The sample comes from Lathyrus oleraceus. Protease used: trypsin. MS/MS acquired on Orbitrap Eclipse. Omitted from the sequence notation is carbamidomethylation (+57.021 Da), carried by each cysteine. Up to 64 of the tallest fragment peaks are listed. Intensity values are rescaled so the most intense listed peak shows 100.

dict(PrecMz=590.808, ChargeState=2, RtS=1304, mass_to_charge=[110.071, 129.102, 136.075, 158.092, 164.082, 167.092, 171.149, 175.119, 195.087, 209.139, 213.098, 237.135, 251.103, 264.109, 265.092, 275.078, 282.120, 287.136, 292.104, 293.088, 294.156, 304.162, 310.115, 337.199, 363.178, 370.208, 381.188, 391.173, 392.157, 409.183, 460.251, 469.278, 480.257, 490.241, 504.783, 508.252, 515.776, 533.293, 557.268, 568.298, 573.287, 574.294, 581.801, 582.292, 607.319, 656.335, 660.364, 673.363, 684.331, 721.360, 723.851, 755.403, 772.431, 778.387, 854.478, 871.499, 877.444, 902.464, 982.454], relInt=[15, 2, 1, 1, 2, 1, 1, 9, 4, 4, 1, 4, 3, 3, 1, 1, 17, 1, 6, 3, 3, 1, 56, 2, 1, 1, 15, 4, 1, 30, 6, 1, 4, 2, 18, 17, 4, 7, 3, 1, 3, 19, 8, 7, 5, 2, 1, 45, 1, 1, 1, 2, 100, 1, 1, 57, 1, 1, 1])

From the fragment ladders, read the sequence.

Neutral precursor mass: 1179.601 Da, from m/z 590.808 at charge 2+.

The y-ion series, read from the C-terminus, with a start of 19.018 (water plus a proton):
y1 175.119: +156.101 = R
y2 304.162: +129.043 = E
y 460.251: +156.089 = a gap that could be R, or G + V
y 574.294: +114.043 = N
y 673.363: +99.069 = V
y 772.431: +99.068 = V
y 871.499: +99.068 = V
Remaining mass between the last y ion and MH+: 309.11 = a gap of unknown composition

b ladder, read from the N-terminal end, beginning with a proton (1.007):
b 310.115: +309.108 = a gap of unknown composition
b 409.183: +99.068 = V
b 508.252: +99.069 = V
b 607.319: +99.067 = V
b 721.360: +114.041 = N
b 778.387: +57.027 = G
b 877.444: +99.057 = V
From the last b ion to the whole peptide (MH+, less water): 285.15 = a gap that could be E + R, or V + W

The steps fix [gap 309.108]VVVNGVER, where a mass stands for residues that they leave open.

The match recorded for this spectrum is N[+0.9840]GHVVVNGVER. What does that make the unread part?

N[+0.9840]GH weighs 309.107, for the gap of 309.108.
The whole peptide comes to 1179.600 Da, against 1179.601 measured.

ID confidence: 99%
Peak assignments:
y1 175.119
y2 304.162
y4 460.251
y5 574.294
y6 673.363
y7 772.431
y8 871.499
y9++ 504.783
y10++ 533.293
b3 310.115
b4 409.183
b5 508.252
b6 607.319
b7 721.360
b8 778.387
b9 877.444
y1-NH3 158.092
y2-NH3 287.136
y5-NH3 557.268
y6-NH3 656.335
y7-NH3 755.403
y8-NH3 854.478
b3-H2O 292.104
b3-NH3 293.088
b4-H2O 391.173
b4-NH3 392.157
b5-H2O 490.241
a3 282.120
a4 381.188
a5 480.257
prec-H2O++ 581.801
prec-NH3++ 582.292
int. GH-CO 167.092
int. GH 195.087
int. HV-CO 209.139
int. HV 237.135
int. GHV 294.156
int. VVNG 370.208
imm H 110.071